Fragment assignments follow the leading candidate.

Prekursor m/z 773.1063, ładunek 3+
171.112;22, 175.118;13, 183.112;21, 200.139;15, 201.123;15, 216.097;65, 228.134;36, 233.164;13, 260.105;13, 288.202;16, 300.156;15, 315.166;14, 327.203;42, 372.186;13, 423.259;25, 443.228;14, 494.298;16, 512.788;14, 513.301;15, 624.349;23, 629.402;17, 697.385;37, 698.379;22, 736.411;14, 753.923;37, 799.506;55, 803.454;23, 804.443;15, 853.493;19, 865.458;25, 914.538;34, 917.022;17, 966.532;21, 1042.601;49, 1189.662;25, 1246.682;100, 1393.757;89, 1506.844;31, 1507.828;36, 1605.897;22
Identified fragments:
- y1 +R, 175.118
- y2 +L, 288.202
- y5 +NKV, 629.402
- y7 +AV, 799.506
- y8 +D, 914.538
- y9 +Q, 1042.601
- y10 +F, 1189.662
- y11 +G, 1246.682
- y12 +F, 1393.757
- y12++, 697.385
- y13 +L, 1506.844
- y13++, 753.923
- y14 +V, 1605.897
- y14++, 803.454
- y16++ +QV, 917.022
- b2 +GI, 171.112
- y9-H2O++, 512.788
- internal-IS-H2O, 183.112
- internal-QV-CO, 200.139
- internal-IS, 201.123
- internal-SQ, 216.097
- internal-QV, 228.134
- internal-SQV, 315.166
- internal-VQV, 327.203
Interpretation: GISQVQVVLFGFQDAVNKVLR [confident, 99%]
Modifications: none
Mass error: +0.7 ppm
Matched intensity: 73%
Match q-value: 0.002
From protein: mitogen-activated protein kinase kinase kinase (MAP3K5, A0A8C0M897)
Observed mass: 2316.297 Da
Peptide ends: one end was not made by the enzyme

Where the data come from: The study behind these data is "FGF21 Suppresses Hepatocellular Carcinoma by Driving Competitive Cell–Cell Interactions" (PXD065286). The specimen is from Canis lupus familiaris. The sample: strain: MDCK; material: cells; genotype: FLAG-tagged ASK1 stable expression with tetracycline-inducible Scrib shRNA; extract: biotin switch, anti-FLAG immunoprecipitation of ASK1, trypsin digest. Proteolytic enzyme: trypsin. Instrument of acquisition: Q Exactive.